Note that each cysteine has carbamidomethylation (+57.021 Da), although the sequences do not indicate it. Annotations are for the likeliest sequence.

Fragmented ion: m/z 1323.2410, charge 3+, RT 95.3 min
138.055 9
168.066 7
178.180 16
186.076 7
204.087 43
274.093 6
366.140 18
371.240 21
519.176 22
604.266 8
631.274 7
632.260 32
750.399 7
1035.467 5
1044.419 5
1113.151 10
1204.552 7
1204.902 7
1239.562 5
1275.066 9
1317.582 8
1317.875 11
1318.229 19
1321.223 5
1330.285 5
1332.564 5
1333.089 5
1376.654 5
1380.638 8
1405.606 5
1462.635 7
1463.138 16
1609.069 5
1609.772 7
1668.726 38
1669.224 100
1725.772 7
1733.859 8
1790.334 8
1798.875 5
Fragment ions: 1668.726 [y14], 1725.772 [y15 +G], 1035.467 [y18++ +QSE], 1275.066 [y23++], 1332.564 [y24++ +D], 1463.138 [y26++ +NF], 1669.224 [y29++ +PEW], 631.274 [b5], 1317.582 [precursor-NH3+++]
Top hit: CVEELPEWNFDGSSTFQSEGSN(+0.98)SN(+0.98)MYLHPVAMFR
Conf.: 20%
Alternatives: CVEELPEWNFDGSSTFQ(+0.98)SEGSNSN(+0.98)MYLHPVAMFR 15%; CVEELPEWNFDGSSTFQ(+0.98)SEGSN(+0.98)SNMYLHPVAMFR 15%; something unlisted 50%
Localization is not certain.

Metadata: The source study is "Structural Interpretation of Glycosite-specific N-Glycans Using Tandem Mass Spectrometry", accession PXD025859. Sample conditions: organism: Mus musculus; material: brain; treatment: untreated; extract: MAX glycopeptide enrichment. For digestion, trypsin was used. Peptides were fragmented with HCD and the spectra were recorded on Orbitrap Fusion Lumos.